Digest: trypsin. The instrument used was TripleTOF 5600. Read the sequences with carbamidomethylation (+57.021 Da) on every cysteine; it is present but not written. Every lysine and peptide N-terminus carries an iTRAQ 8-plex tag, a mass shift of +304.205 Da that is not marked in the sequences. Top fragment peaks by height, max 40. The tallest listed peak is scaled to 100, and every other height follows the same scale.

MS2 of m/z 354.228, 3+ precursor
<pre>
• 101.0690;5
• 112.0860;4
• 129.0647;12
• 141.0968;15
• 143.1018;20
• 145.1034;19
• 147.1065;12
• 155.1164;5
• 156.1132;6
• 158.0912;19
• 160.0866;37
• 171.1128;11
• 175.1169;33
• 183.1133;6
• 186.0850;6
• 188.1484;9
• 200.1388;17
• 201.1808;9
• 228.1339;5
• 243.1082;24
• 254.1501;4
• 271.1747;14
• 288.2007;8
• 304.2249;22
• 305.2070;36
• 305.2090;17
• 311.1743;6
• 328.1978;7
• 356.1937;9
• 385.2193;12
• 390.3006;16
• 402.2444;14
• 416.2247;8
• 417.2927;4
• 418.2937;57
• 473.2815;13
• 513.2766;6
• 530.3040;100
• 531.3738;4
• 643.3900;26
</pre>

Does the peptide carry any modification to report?
None.

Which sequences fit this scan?
LLGANIR
P(correct): 0.95

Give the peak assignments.
175.1169: y1
288.2007: y2
402.2444: y3
473.2815: y4
530.3040: y5
643.3900: y6
418.2937: b1
531.3738: b2
158.0912: y1-17
271.1747: y2-17
385.2193: y3-17
513.2766: y5-17
390.3006: a1
101.0690: GA-28 internal
129.0647: GA internal
171.1128: LG internal
186.0850: AN internal
200.1388: NI-28 internal
228.1339: NI internal
243.1082: GAN internal
356.1937: LGAN internal
112.0860: imm. R-17
305.2090: cleaved tag

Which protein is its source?
Bifunctional glutamate/proline--tRNA ligase (Eprs1, Q8CGC7), residues 1334 to 1340; the same sequence is also encoded elsewhere (other genes: 1).

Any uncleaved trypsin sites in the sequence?
None present.